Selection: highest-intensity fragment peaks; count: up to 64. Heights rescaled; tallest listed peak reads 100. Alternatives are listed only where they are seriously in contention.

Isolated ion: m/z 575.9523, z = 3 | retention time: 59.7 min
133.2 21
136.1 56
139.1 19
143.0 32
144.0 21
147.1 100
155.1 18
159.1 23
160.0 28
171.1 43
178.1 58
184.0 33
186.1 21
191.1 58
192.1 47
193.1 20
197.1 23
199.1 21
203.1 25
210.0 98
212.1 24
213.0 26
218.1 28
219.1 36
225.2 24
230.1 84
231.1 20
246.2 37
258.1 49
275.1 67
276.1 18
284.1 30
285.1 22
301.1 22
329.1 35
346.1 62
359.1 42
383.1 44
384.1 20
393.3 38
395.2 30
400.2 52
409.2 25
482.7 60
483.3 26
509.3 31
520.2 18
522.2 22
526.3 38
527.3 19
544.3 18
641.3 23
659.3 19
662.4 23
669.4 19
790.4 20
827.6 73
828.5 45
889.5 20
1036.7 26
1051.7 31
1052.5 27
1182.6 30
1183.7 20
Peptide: C[Carbamidomethyl]NAVVMSHGTLYFVK, probability 99%
Molecular formula: C77H120N20O21S2
Monoisotopic mass: 1724.8378 Da
Share of listed intensity explained: 40%
Backbone bonds with an ion: 11 of 14
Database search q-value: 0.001
Observed mass: 1724.835 Da
Cleavage: one end was not made by the enzyme
Assigned peaks:
133.2 21 none
136.1 56 imm Y
139.1 19 none
143.0 32 none
144.0 21 none
147.1 100 y1
155.1 18 none
159.1 23 none
160.0 28 none
171.1 43 none
178.1 58 none
184.0 33 none
186.1 21 none
191.1 58 none
192.1 47 none
193.1 20 none
197.1 23 y3^2
199.1 21 none
203.1 25 none
210.0 98 none
212.1 24 none
213.0 26 none
218.1 28 none
219.1 36 none
225.2 24 none
230.1 84 none
231.1 20 none
246.2 37 y2
258.1 49 b2-17
275.1 67 b2
276.1 18 none
284.1 30 none
285.1 22 none
301.1 22 none
329.1 35 b3-17
346.1 62 b3
359.1 42 none
383.1 44 none
384.1 20 none
393.3 38 y3
395.2 30 y10^3
400.2 52 none
409.2 25 none
482.7 60 y8^2
483.3 26 none
509.3 31 none
520.2 18 none
522.2 22 none
526.3 38 y9^2 or b5-18
527.3 19 none
544.3 18 b5
641.3 23 y11^2
659.3 19 none
662.4 23 none
669.4 19 y5
790.4 20 b14^2
827.6 73 y7
828.5 45 y7 13C
889.5 20 none
1036.7 26 none
1051.7 31 y9
1052.5 27 none
1182.6 30 y10
1183.7 20 y10 13C

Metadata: Peptides were generated by digestion with trypsin. The fragments were produced by HCD. The fragment scans are low resolution (about ±0.5 m/z).